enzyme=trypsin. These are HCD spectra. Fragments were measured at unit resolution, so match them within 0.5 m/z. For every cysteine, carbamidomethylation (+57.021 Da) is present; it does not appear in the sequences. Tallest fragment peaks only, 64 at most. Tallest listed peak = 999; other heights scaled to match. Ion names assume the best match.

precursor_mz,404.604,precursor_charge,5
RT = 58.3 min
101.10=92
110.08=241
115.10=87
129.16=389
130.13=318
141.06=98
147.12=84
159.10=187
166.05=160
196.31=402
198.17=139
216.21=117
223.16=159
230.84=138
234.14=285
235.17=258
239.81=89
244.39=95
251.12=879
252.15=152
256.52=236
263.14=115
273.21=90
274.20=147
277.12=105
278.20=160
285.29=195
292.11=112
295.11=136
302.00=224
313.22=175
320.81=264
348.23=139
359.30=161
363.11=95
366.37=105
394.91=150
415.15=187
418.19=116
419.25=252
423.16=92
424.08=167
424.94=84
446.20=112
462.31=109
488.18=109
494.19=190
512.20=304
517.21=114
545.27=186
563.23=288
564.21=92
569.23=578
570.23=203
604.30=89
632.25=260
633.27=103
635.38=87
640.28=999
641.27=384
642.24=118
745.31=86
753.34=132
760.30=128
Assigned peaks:
mz,ion
147.12,y1 +K
278.20,y2 +M
415.15,y3 +H
512.20,y4 +P
569.23,y5 +G
285.29,y5++
640.28,y6 +A
320.81,y6++
753.34,y7 +L
635.38,y11++
251.12,b2 +LH
348.23,b3 +P
563.23,b6 +ASG
494.19,y4-H2O
488.18,b5-H2O
545.27,b6-H2O
110.08,immonium H
159.10,immonium W
564.21,b6 iso1
570.23,y5 iso1
641.27,y6 iso1
Call: LHPASGADSKDWLAGPHMK selected as M+1, probability 99%
Monoisotopic mass: 2016.9840 Da | Intensity explained: 47% | Backbone bonds with an ion: 11 of 18 | Order not fixed by the main ion series: L1-H2, A4-G6, A7-D8, S9-W12